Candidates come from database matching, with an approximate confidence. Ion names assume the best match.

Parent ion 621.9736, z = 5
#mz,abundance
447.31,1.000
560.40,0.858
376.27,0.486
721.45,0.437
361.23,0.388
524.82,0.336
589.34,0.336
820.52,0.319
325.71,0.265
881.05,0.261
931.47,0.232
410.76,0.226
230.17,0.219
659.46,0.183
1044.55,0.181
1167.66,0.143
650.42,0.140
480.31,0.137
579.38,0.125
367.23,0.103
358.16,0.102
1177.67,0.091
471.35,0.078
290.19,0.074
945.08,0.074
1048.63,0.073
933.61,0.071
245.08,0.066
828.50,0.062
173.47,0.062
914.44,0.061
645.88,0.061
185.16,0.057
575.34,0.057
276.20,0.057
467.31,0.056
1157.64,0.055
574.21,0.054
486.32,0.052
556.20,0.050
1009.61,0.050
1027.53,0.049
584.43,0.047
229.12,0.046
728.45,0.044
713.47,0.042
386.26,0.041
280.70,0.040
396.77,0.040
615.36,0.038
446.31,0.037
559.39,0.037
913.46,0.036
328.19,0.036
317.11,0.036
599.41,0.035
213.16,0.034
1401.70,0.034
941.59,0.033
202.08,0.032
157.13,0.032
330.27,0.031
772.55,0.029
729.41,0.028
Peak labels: 185.16 (int LV-CO) | 202.08 (int NS) | 213.16 (int LV) | 229.12 (int LD) | 230.17 (intact tag) | 245.08 (int DE) | 280.70 (y(3)++) | 290.19 (b(3)++) | 317.11 (int NSD) | 325.71 (b(4)++) | 328.19 (int VLD) | 358.16 (int LDE) | 361.23 (b(5)++) | 367.23 (b(1)+) | 376.27 (y(1)+) | 410.76 (b(6)++) | 447.31 (y(2)+) | 467.31 (b(7)++) | 471.35 (int LK[TMT6plex]) | 480.31 (b(2)+) | 486.32 (int K[TMT6plex]Q) | 524.82 (b(8)++) | 560.40 (y(3)+) | 579.38 (b(3)+) | 584.43 (int LLK[TMT6plex]) | 589.34 (b(9)++) | 599.41 (int LK[TMT6plex]Q) | 615.36 (int K[TMT6plex]QE) | 645.88 (b(10)++) | 650.42 (b(4)+) | 659.46 (y(4)+) | 713.47 (int ELLK[TMT6plex]) | 721.45 (b(5)+) | 728.45 (int LK[TMT6plex]QE) | 729.41 (int K[TMT6plex]QEN) | 772.55 (y(5)+) | 820.52 (b(6)+) | 881.05 (b(12)++) | 933.61 (b(7)+) | 945.08 (b(13)++) | 1009.61 (b(14)++) | 1048.63 (b(8)+) | 1167.66 (b(17)++) | 1177.67 (b(9)+)
Best match: [TMT6plex]-HLVAAVLDELLK[TMT6plex]QENSDLVLAK[TMT6plex] [confident, 99%]
PTMs: a TMT 6/10/11-plex tag on the N-terminus, a TMT 6/10/11-plex tag on K12 and a TMT 6/10/11-plex tag on K22
Elemental formula: C132[13C]12H244N31[15N]3O40
Cleavages seen: 18 of 21
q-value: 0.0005
Protein match: S-methyl-5'-thioadenosine phosphorylase (CTHT_0044080, G0S904)
Organism: Chaetomium thermophilum
Precursor neutral mass: 3104.832 Da
Residues whose order the peaks leave open: L11-K12, N15-D17

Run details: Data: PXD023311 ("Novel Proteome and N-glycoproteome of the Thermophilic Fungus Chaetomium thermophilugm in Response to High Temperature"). Sample: Thermochaetoides thermophila. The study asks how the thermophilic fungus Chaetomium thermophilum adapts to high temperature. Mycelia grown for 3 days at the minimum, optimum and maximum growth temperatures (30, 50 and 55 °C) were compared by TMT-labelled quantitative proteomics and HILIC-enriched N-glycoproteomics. Recorded for this sample: strain: CGMCC 3.17990; material: mycelium; medium: CCM medium; time: 3 days growth; temperature: 30, 50 and 55 °C mixed in one TMT set; fraction: 16. Peptides were produced with trypsin as the protease. Acquired on Q Exactive Plus with HCD.